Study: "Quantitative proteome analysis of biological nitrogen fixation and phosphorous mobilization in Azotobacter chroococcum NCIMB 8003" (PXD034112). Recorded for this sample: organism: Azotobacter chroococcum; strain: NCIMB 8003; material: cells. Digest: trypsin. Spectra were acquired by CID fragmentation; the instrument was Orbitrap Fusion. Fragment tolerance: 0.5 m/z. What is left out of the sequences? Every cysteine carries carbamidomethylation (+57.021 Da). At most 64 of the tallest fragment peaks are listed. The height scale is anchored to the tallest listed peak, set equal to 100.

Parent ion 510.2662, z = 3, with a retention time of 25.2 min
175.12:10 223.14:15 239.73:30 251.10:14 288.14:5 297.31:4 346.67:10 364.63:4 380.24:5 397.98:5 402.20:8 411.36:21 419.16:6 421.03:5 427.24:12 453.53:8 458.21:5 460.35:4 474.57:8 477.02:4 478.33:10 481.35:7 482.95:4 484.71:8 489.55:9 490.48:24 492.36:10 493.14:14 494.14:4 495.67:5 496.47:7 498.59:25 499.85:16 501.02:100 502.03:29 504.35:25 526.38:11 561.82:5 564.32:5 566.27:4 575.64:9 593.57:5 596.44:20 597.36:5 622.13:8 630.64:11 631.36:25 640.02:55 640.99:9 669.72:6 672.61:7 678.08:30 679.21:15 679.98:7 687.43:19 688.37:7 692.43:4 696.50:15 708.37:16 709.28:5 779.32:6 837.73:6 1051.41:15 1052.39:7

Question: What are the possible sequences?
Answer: {"HIEGRDEVDFRR": "very high, 99%"}

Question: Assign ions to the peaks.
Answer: 175.12 is y1 | 223.14 is a2 | 239.73 is y3^2+ | 251.10 is b2 | 380.24 is b3 | 402.20 is y6-H2O^2+ | 411.36 is y6^2+ | 427.24 is y10^3+ | 478.33 is y3 | 504.35 is parent-H2O^3+ | 526.38 is b9^2+ | 575.64 is y9^2+ | 640.02 is y10^2+ | 678.08 is b11^2+ | 687.43 is y11-H2O^2+ | 692.43 is y5 | 696.50 is y11^2+ | 708.37 is b6 | 709.28 is b6 isotope | 1051.41 is b9 | 1052.39 is b9 isotope

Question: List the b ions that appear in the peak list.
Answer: b2, b3, b6, b9 and b11.

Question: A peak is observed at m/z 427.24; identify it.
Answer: mz=427.24; ion=y10^3+; description=the last 10 residues (EGRDEVDFRR), charge 3+

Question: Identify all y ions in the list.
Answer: y1, y3, y5, y6, y9, y10 and y11.